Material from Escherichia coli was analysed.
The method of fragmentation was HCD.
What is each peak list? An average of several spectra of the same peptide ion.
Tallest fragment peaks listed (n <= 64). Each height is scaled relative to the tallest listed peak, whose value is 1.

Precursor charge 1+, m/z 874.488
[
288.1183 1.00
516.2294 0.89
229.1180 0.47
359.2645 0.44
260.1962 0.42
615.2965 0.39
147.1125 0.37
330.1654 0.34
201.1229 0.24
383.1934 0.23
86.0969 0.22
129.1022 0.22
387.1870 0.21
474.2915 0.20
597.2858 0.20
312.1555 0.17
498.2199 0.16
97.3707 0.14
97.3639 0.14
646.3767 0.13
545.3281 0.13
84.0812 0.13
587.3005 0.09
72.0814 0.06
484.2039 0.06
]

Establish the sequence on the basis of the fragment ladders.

Neutral precursor mass: 873.481 Da, from m/z 874.488 at charge 1+.

The y ions, taken from the C-terminus, build up from water plus a proton (19.018):
y1 147.1125: +128.0947 = K
y2 260.1962: +113.0837 = L/I
y3 359.2645: +99.0683 = V
y4 474.2915: +115.0270 = D
y5 545.3281: +71.0366 = A
y6 646.3767: +101.0486 = T
From: last y ion; to: whole peptide (MH+); difference: 228.11 = possibly D + L/I, or E + V, or M + P (order not shown)

b ladder, starting at 1.007 for a proton, read from the N-terminus:
b2 229.1180: +228.1107 = possibly D + L/I, or E + V, or M + P (order not shown)
b3 330.1654: +101.0474 = T
b 516.2294: +186.0640 = possibly W, or A + D, or E + G (order not shown)
b 615.2965: +99.0671 = V
Remainder from the last b ion to MH+ minus water: 241.18 = possibly K + L/I (order not shown)

These singly charged ions give only part of the sequence: <gap 228.1107>TADVLK. L = Leu or Ile.

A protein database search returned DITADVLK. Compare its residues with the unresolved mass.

228.1107 = DI (calculated 228.111)
Calculated mass 873.481 Da; observed 873.481 Da.

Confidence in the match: 99%
Peaks accounted for: 72.08 -> immonium V, 84.08 -> immonium K-17, 86.10 -> immonium L/I, 129.10 -> y1-18, 147.11 -> y1, 201.12 -> a2, 229.12 -> b2, 260.20 -> y2, 288.12 -> TAD internal, 330.17 -> b3, 359.26 -> y3, 383.19 -> b4-18, 387.19 -> TADV internal, 474.29 -> y4, 498.22 -> b5-18, 516.23 -> b5, 545.33 -> y5, 587.30 -> a6, 597.29 -> b6-18, 615.30 -> b6, 646.38 -> y6